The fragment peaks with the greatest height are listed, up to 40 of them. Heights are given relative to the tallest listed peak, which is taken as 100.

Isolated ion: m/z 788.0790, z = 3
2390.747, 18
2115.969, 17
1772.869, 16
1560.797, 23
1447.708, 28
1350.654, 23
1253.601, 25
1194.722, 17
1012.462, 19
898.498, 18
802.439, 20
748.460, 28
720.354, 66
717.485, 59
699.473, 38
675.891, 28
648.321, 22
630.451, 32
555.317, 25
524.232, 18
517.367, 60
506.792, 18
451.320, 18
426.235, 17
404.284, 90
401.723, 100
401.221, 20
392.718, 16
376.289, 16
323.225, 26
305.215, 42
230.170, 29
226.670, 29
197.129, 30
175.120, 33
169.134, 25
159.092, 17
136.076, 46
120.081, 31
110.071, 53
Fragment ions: 136.076 = imm Y | 169.134 = int PV-CO | 175.120 = y(1) | 197.129 = int PV | 305.215 = intact tag | 392.718 = b(4)-H2O^2 | 401.723 = b(4)^2 | 506.792 = b(6)^2 | 524.232 = y(4) | 555.317 = b(7)^2 | 675.891 = b(9)^2 | 720.354 = y(6) | 802.439 = b(4) | 898.498 = b(5)-NH3 | 1012.462 = y(8) | 1253.601 = y(10) | 1350.654 = y(11) | 1447.708 = y(12) | 1560.797 = y(13) | 1772.869 = y(15)
Best match: [+304.2071]-ERPDLPPIQYEPVLC[+45.9877]SR
Match probability: 0.99
Close rivals: -
Formula: C98[13C]7H169N25[15N]2O30S2
Calculated monoisotopic mass: 2361.2146 Da
Backbone bonds with an ion: 9 of 16
Protein: Protein transport protein Sec23A (SEC23A, Q15436)
Location: 47-63
Organism: Homo sapiens
Order not fixed by the main ion series: E1-R2, P3-D4, I8-Q9, Y10-E11, P12-V13, L14-S16

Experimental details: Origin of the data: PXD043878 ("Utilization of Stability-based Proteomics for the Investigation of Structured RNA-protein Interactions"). The sample was obtained from Homo sapiens. The sample: strain: LNCaP; material: nuclear lysate. The proteins underwent trypsin digestion. Setup: Orbitrap Exploris 480, HCD.